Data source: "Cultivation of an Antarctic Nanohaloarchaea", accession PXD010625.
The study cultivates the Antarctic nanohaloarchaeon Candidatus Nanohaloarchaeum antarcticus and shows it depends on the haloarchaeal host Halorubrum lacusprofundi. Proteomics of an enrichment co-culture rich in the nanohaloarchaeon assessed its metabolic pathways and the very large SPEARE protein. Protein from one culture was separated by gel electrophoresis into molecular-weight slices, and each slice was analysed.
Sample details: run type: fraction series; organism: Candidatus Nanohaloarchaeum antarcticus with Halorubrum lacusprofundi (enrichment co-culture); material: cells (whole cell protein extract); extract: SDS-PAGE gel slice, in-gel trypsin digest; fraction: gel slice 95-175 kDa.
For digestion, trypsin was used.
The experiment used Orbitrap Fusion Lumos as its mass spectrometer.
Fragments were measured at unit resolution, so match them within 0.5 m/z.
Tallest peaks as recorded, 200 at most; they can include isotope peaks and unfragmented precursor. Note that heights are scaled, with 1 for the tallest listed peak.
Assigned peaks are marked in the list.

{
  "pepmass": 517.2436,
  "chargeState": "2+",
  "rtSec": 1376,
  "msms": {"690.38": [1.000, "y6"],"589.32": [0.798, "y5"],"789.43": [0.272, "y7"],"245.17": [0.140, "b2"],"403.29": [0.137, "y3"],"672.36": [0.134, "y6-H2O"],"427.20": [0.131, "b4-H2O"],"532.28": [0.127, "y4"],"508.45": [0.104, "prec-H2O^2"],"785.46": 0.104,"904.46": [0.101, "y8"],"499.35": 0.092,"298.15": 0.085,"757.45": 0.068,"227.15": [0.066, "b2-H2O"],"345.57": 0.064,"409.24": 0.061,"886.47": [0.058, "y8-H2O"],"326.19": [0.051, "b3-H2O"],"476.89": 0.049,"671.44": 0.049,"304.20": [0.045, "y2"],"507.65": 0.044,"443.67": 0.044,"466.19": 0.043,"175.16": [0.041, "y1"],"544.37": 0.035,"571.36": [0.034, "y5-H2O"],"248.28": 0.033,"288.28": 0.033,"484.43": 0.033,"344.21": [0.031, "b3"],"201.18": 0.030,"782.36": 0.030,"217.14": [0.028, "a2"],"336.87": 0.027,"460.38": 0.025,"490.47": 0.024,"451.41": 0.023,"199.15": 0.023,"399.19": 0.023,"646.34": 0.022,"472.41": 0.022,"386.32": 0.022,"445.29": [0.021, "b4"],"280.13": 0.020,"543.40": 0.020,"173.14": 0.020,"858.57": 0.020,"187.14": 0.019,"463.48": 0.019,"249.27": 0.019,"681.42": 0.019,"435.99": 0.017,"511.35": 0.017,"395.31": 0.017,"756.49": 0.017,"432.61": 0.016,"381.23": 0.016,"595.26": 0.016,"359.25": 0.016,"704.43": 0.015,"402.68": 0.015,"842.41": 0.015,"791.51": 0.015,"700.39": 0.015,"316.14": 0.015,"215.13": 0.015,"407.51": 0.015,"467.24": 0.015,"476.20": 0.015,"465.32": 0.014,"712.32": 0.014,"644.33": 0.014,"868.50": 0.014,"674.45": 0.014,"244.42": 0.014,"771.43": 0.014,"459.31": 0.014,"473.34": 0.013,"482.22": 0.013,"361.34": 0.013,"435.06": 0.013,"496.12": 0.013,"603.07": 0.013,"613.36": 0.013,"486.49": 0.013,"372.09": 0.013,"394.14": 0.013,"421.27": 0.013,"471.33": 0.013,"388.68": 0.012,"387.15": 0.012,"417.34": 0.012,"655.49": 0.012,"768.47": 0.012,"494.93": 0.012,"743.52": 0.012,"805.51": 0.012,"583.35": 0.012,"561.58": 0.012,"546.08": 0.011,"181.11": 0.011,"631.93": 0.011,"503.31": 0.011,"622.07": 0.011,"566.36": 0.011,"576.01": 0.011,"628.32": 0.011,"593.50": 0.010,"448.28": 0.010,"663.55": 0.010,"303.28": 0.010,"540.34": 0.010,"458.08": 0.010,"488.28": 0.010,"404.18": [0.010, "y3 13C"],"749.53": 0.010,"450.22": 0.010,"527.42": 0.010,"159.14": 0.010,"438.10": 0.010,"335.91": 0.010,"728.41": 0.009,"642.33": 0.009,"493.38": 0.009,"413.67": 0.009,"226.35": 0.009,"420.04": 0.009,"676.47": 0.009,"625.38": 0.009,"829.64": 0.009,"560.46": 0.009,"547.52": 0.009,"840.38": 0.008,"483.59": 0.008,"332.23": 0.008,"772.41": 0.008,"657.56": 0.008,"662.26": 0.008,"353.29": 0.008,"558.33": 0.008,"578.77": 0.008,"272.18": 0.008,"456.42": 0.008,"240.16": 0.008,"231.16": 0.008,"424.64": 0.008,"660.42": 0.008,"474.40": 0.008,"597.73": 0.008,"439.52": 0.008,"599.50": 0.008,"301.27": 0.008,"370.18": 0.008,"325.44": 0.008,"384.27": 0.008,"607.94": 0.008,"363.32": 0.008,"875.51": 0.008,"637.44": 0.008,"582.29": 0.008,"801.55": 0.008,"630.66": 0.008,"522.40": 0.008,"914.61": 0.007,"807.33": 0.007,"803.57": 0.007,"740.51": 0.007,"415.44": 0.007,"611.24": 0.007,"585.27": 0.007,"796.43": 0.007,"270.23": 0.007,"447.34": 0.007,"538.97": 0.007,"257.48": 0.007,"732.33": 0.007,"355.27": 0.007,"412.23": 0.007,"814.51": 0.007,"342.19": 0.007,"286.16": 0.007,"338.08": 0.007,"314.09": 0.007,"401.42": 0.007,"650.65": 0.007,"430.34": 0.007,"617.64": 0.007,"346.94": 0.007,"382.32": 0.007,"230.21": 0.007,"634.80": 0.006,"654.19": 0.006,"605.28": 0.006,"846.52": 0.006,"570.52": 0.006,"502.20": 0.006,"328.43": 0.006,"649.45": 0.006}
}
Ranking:
1) EDVTGEVER, 99%
Chemical formula: C41H68N12O19; Matched intensity: 55%; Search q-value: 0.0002; Neutral mass: 1032.473 Da